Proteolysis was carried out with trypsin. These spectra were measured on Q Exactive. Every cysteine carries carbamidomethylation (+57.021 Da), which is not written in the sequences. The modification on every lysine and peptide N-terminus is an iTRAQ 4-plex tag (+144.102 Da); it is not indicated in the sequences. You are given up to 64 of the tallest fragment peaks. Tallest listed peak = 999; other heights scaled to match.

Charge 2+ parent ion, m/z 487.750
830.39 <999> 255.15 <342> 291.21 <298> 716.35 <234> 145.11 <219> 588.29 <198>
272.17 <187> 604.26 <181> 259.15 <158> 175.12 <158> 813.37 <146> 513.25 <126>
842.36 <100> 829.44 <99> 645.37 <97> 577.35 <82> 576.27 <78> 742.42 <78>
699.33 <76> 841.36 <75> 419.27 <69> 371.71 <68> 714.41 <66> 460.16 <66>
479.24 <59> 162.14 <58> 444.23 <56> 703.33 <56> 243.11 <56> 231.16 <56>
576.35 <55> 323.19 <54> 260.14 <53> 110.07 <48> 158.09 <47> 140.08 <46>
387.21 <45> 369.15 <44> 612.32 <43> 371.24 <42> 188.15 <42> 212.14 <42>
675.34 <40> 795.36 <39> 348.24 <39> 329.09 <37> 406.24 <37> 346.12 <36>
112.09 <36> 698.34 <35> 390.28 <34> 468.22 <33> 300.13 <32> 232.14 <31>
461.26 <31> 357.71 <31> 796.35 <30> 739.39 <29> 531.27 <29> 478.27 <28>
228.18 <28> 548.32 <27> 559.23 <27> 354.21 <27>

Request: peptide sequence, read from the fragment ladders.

Neutral mass 973.485 Da (precursor m/z 487.750, 2+).

y ladder, read from the C-terminal end, beginning with water plus a proton (19.018):
y1 175.12: +156.10 = R
y2 272.17: +97.05 = P
y3 371.24: +99.07 = V
y4 531.27: +160.03 = C(+57.02)
y5 588.29: +57.02 = G
y6 716.35: +128.06 = Q
How far from the last y ion to MH+? 258.14 = N with the terminal +144.10

b ladder as read from the N-terminus, with a proton (1.007) as the base:
b1 259.15: +258.14 = N with the terminal +144.10
b2 387.21: +128.06 = Q
b3 444.23: +57.02 = G
b4 604.26: +160.03 = C(+57.02)
b5 703.33: +99.07 = V
From the last b ion to the whole peptide (MH+ - H2O): 253.15 = a gap consistent with P + R

The match is NQGCVPR (calculated mass 973.489 Da).

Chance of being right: 99%
Fragment assignments:
* 175.12 = y(1)+
* 272.17 = y(2)+
* 371.24 = y(3)+
* 531.27 = y(4)+
* 588.29 = y(5)+
* 716.35 = y(6)+
* 259.15 = b(1)+
* 387.21 = b(2)+
* 444.23 = b(3)+
* 604.26 = b(4)+
* 703.33 = b(5)+
* 158.09 = y(1)-NH3+
* 255.15 = y(2)-NH3+
* 354.21 = y(3)-NH3+
* 699.33 = y(6)-NH3+
* 231.16 = a(1)+
* 576.27 = a(4)+
* 675.34 = a(5)+
* 479.24 = precursor-NH3++
* 346.12 = int(QGC)
* 112.09 = R-NH3 immonium
* 145.11 = whole tag